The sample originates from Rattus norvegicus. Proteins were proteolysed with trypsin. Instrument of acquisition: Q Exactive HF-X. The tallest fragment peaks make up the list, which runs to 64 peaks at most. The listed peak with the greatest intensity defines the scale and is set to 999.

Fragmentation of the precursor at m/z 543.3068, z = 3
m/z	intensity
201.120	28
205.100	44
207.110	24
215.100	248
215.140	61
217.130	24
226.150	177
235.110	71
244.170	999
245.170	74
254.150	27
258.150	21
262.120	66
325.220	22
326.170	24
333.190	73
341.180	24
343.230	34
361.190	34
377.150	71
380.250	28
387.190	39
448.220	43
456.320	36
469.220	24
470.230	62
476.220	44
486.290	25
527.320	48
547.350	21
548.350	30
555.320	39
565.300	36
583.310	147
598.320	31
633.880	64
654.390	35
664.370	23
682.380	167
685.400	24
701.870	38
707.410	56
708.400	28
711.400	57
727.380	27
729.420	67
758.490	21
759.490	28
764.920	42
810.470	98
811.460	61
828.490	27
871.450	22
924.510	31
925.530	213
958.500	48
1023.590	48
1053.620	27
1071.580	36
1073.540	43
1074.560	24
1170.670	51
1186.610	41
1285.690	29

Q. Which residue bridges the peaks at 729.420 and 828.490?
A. The residue mass of valine (V) is 99.068, which matches the gap of 99.070.

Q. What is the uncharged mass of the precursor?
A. Computed: 1626.899 Da. Method: (m/z − 1.00728) × 3.

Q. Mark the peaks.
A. 244.170 -> y2 +PK | 343.230 -> y3 +V | 456.320 -> y4 +L | 729.420 -> y7 +GSE | 828.490 -> y8 +V | 925.530 -> y9 +P | 1053.620 -> y10 +K | 527.320 -> y10²⁺ | 633.880 -> y13²⁺ +GGV | 707.410 -> y14²⁺ +F | 764.920 -> y15²⁺ +D | 215.100 -> b2 +VD | 476.220 -> b5 +FGG | 1285.690 -> b13 | 654.390 -> y6-H2O | 711.400 -> y7-H2O | 810.470 -> y8-H2O | 811.460 -> y8-NH3 | 448.220 -> a5 | 205.100 -> internal FG | 254.150 -> internal PVG | 262.120 -> internal FGG | 361.190 -> internal FGGV | 377.150 -> internal DFGG | 387.190 -> internal GSEL | 583.310 -> internal PVGSEL

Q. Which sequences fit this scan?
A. VDFGGVKPVGSELVPK, high, 99%

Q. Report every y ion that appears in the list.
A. y2, y3, y4, y7, y8, y9, y10, y13, y14 and y15.

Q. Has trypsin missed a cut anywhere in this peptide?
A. No, none.

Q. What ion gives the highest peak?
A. m/z 244.170, ion y2, the last 2 residues (PK), charge 1+.